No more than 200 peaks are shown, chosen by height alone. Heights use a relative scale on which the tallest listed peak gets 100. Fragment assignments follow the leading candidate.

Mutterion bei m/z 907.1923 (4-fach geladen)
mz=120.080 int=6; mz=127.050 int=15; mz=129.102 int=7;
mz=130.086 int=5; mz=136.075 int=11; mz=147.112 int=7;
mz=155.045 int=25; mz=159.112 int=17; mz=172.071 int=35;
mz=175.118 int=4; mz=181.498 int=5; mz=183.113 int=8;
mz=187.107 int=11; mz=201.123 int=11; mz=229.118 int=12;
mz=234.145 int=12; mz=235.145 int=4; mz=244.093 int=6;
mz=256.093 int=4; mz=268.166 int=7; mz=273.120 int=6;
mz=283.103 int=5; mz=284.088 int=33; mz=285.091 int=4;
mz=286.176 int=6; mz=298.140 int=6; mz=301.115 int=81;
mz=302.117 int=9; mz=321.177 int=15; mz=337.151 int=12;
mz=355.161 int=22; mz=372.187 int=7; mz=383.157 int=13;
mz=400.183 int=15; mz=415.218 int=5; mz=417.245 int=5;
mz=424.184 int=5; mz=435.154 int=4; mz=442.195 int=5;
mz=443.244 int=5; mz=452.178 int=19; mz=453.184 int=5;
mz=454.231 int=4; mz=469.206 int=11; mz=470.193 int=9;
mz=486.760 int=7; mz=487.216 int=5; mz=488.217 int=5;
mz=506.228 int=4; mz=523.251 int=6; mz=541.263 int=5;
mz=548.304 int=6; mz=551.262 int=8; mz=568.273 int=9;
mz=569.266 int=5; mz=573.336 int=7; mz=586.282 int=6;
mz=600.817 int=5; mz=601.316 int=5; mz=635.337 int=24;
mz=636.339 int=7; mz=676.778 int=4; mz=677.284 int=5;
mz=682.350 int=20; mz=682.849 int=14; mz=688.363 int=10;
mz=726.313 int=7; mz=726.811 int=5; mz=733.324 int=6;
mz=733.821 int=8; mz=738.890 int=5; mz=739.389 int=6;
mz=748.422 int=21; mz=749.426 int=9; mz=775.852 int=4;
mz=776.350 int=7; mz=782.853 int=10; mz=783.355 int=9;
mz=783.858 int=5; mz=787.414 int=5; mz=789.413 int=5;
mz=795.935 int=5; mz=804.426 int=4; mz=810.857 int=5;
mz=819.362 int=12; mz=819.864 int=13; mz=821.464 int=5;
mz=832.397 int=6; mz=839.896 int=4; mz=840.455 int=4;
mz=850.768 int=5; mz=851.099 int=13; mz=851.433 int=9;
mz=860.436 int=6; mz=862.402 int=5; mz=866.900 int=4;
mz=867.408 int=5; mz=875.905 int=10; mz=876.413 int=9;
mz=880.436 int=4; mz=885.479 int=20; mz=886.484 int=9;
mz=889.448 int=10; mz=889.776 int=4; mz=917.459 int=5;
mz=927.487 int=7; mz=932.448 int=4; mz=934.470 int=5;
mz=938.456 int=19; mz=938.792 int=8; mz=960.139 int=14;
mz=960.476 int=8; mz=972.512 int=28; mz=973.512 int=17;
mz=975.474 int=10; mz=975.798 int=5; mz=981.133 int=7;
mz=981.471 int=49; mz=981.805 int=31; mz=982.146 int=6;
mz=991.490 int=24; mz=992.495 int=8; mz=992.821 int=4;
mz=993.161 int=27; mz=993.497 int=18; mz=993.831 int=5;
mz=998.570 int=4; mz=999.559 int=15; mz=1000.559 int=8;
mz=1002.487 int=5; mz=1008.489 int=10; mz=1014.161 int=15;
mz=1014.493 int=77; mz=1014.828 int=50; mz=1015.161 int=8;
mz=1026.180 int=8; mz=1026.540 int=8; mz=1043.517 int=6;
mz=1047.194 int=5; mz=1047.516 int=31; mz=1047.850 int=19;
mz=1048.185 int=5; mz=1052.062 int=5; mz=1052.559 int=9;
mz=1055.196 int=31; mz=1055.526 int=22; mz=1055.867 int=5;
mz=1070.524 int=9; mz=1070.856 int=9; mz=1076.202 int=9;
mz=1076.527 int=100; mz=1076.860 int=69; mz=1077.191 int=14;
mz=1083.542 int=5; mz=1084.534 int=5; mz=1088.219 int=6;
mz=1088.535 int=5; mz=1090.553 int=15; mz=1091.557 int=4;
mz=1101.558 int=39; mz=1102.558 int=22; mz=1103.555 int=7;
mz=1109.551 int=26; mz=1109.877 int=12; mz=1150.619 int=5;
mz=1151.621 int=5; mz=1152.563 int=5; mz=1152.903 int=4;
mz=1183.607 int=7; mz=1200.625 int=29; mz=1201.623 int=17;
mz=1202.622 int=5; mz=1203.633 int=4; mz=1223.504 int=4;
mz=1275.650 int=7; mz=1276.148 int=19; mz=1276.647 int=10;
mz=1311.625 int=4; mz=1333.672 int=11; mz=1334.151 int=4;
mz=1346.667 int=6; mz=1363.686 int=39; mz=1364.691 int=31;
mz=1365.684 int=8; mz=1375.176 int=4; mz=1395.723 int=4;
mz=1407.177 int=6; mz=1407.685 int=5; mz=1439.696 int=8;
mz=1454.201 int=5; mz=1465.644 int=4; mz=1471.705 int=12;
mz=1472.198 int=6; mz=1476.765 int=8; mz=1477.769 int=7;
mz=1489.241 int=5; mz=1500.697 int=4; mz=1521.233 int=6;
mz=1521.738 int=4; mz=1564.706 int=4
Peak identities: 120.080 -> immonium F | 129.102 -> y1-H2O+ | 130.086 -> y1-NH3+ | 136.075 -> immonium Y | 147.112 -> y1+ | 155.045 -> b2-NH3+ | 159.112 -> int VS-CO | 172.071 -> b2+ | 183.113 -> int LS-H2O | 187.107 -> int VS | 201.123 -> int LS | 229.118 -> int EV | 234.145 -> y2+ | 244.093 -> int NE | 268.166 -> int VSV-H2O | 273.120 -> a3+ | 283.103 -> b3-H2O+ | 284.088 -> b3-NH3+ | 285.091 -> b3-NH3+ M+1 | 286.176 -> int VSV | 301.115 -> b3+ | 302.117 -> b3+ M+1 | 321.177 -> y3+ | 372.187 -> a4+ | 383.157 -> b4-NH3+ | 400.183 -> b4+ | 415.218 -> int EVSV | 443.244 -> y8++ | 469.206 -> b5-H2O+ | 470.193 -> b5-NH3+ | 486.760 -> y9++ | 487.216 -> b5+ | 548.304 -> y5+ | 568.273 -> b6-H2O+ | 586.282 -> b6+ | 600.817 -> y11++ | 601.316 -> y11++ M+1 | 635.337 -> y6+ | 636.339 -> y6+ M+1 | 682.350 -> y12++ | 682.849 -> y12++ M+1 | 738.890 -> y13++ | 739.389 -> y13++ M+1 | 748.422 -> y7+ | 749.426 -> y7+ M+1 | 850.768 -> y22+++ | 851.099 -> y22+++ M+1 | 851.433 -> y22+++ M+2 | 885.479 -> y8+ | 886.484 -> y8+ M+1 | 917.459 -> y16++ | 972.512 -> y9+ | 973.512 -> y9+ M+1 | 981.133 -> y25+++ | 1014.161 -> y26+++ | 1047.194 -> y27+++ | 1052.062 -> y18++ | 1052.559 -> y18++ M+1 | 1076.202 -> y28+++ | 1083.542 -> y10-H2O+ | 1084.534 -> y10-NH3+ | 1101.558 -> y10+ | 1102.558 -> y10+ M+1 | 1103.555 -> y10+ M+2 | 1183.607 -> y11-NH3+ | 1200.625 -> y11+ | 1201.623 -> y11+ M+1 | 1202.622 -> y11+ M+2 | 1203.633 -> y11+ M+3 | 1275.650 -> y22++ | 1276.148 -> y22++ M+1 | 1276.647 -> y22++ M+2 | 1346.667 -> y12-NH3+ | 1363.686 -> y12+ | 1364.691 -> y12+ M+1 | 1365.684 -> y12+ M+2 | 1476.765 -> y13+ | 1477.769 -> y13+ M+1
Proposed sequence: GNEVSVVEM(ox)DGQFDRLDELIYVESHLSNLSSK
Estimated probability: 0.99
Modifications: oxidation on M9
Chemical formula: C155H245N41O57S
Calculated monoisotopic mass: 3624.7254 Da
Precursor error: +4.1 ppm
Matched intensity: 43%
Backbone bonds with an ion: 21 of 31
Measured neutral mass: 3624.740 Da
Residues the ladder does not order: G1-N2, E8-D10, G11-D14, R15-L16, D17-L19, N28-L29

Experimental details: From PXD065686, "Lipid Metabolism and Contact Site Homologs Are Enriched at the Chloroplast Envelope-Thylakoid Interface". Sample species: Lathyrus oleraceus. Conditions of this sample: material: chloroplast membrane fraction; extract: sucrose gradient membrane fraction, in-gel tryptic digest. The peptides result from digestion with trypsin. Which instrument? Orbitrap Eclipse.